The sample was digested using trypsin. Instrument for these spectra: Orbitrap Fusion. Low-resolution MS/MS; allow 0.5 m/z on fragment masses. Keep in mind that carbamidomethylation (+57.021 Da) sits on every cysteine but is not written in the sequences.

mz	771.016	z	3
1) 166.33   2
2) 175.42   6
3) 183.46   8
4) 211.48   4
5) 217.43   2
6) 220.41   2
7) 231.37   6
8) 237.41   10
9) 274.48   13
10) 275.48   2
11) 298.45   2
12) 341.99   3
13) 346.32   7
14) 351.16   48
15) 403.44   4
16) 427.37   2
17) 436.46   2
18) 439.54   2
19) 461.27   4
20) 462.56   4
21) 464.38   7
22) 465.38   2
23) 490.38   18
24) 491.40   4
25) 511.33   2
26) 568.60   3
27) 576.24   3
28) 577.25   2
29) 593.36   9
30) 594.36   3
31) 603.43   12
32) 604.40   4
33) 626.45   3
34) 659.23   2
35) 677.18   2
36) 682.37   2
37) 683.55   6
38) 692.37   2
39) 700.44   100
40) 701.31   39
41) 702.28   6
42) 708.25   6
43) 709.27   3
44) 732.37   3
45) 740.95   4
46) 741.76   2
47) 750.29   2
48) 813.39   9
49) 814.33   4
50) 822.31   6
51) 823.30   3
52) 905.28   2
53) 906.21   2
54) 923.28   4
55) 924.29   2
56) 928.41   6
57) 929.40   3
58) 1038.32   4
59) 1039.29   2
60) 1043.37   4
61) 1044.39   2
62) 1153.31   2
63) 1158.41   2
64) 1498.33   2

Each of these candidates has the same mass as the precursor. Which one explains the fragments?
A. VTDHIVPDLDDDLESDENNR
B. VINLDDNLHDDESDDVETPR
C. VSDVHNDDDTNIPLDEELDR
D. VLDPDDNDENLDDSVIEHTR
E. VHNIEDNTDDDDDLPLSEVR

Select E (VHNIEDNTDDDDDLPLSEVR).

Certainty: confident
Ion assignments:
| m/z | ion |
|---|---|
| 237.41 | b2 |
| 274.48 | y2 |
| 351.16 | b3 |
| 403.44 | y3 |
| 464.38 | b4 |
| 465.38 | b4 isotope |
| 490.38 | y4 |
| 491.40 | y4 isotope |
| 576.24 | b5-NH3 |
| 593.36 | b5 |
| 594.36 | b5 isotope |
| 603.43 | y5 |
| 604.40 | y5 isotope |
| 682.37 | y6-H2O |
| 700.44 | y6 |
| 701.31 | y6 isotope |
| 708.25 | b6 |
| 709.27 | b6 isotope |
| 740.95 | b13-H2O^2+ |
| 813.39 | y7 |
| 814.33 | y7 isotope |
| 822.31 | b7 |
| 823.30 | b7 isotope |
| 928.41 | y8 |
| 929.40 | y8 isotope |